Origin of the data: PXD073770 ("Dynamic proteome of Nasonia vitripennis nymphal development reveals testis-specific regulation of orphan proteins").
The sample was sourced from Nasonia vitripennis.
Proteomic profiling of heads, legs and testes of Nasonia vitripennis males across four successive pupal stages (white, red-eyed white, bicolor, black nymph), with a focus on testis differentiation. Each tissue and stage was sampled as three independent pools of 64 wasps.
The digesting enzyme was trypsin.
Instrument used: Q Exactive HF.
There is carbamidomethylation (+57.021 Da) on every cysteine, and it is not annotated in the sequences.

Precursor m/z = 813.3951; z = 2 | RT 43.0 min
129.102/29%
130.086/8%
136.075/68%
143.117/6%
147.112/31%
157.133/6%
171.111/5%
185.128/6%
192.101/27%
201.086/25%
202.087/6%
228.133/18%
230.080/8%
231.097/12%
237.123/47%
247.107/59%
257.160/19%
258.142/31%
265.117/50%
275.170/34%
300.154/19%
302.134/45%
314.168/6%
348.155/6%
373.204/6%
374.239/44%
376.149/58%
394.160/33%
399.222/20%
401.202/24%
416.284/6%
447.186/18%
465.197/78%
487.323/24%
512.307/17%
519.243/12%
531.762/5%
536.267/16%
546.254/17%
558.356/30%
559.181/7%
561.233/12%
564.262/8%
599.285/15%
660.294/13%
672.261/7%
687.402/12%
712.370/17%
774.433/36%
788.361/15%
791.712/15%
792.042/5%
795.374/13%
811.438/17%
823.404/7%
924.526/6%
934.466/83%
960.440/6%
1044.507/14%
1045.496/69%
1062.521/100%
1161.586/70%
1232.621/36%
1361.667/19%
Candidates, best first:
#1 YTEAVQCSEALVQK (firm)
Molecular formula: C69H112N18O25S
Calculated monoisotopic mass: 1624.7767 Da
Mass error: -0.6 ppm
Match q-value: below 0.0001
Fragment matches:
m/z 129.102: y1-18
m/z 130.086: y1-17
m/z 136.075: Imm-Y
m/z 143.117: int AV-28
m/z 147.112: y1
m/z 157.133: int AL-28
m/z 171.111: int AV
m/z 185.128: int AL
m/z 201.086: int EA
m/z 202.087: int EA isotope
m/z 228.133: int VQ
m/z 231.097: int TE
m/z 237.123: a2
m/z 247.107: b2-18
m/z 257.160: y2-18
m/z 258.142: y2-17
m/z 265.117: b2
m/z 275.170: y2
m/z 300.154: int EAV
m/z 302.134: int TEA
m/z 314.168: int EAL
m/z 374.239: y3
m/z 376.149: b3-18
m/z 394.160: b3
m/z 401.202: int TEAV
m/z 447.186: b4-18
m/z 465.197: b4
m/z 487.323: y4
m/z 531.762: y9^2+
m/z 536.267: a5
m/z 546.254: b5-18
m/z 558.356: y5
m/z 564.262: b5
m/z 687.402: y6
m/z 774.433: y7
m/z 934.466: y8
m/z 1044.507: y9-18
m/z 1045.496: y9-17
m/z 1062.521: y9
m/z 1161.586: y10
m/z 1232.621: y11
m/z 1361.667: y12
Probable second peptide in the scan: RNDNVLVLCETYHQDM[+15.9949]SPTK, charge 3, m/z 812.71; its peaks: b5 599.285, b6 712.370, b7 811.438, b8 924.526